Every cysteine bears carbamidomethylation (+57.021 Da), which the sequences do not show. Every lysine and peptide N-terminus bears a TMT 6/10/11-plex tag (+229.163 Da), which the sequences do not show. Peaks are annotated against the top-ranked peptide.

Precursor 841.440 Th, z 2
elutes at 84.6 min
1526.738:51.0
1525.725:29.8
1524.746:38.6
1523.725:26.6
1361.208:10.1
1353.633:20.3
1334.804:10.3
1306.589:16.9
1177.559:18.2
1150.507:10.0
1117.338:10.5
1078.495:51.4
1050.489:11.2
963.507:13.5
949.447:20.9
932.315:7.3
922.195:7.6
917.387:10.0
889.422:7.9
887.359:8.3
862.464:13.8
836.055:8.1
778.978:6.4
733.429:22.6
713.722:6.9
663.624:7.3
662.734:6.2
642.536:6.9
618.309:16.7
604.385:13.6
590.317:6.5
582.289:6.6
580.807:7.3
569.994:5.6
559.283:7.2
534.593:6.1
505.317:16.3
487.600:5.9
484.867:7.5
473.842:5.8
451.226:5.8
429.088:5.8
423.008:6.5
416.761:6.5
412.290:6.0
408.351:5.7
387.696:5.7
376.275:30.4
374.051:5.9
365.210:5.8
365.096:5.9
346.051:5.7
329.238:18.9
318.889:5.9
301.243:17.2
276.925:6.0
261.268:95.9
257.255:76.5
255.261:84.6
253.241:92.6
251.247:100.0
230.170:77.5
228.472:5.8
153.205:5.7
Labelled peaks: {"y1+": 376.275, "y2+": 505.317, "y3+": 604.385, "y4+": 733.429, "y5+": 862.464, "y6+": 963.507, "y9+": 1353.633, "b1+": 329.238, "b3+": 618.309, "b6+": 949.447, "b7+": 1078.495, "b8+": 1177.559, "b9+": 1306.589, "a1+": 301.243, "a3+": 590.317, "a7+": 1050.489, "whole tag": 230.170}
Proposed sequence: VCETTEEVEK
Confidence: high
Formula: C65[13C]8H122N14[15N]2O26S; Cleavages seen: 8 of 9; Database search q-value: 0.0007; From protein: Succinate--CoA ligase [ADP-forming] subunit beta, mitochondrial (MGAL_10B061959, A0A8B6DSZ3); Location: 81-90

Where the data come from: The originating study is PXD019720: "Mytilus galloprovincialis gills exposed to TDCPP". Organism(s): Mytilus galloprovincialis. Sample conditions: run type: fraction series; material: gills; mixed conditions: control, solvent control (acetone) and TDCPP 10 µg/L at 7 and 28 days; extract: high pH reversed-phase peptide fraction; fraction: fraction 1. Protease used: trypsin. The peptides were measured on LTQ Orbitrap Elite.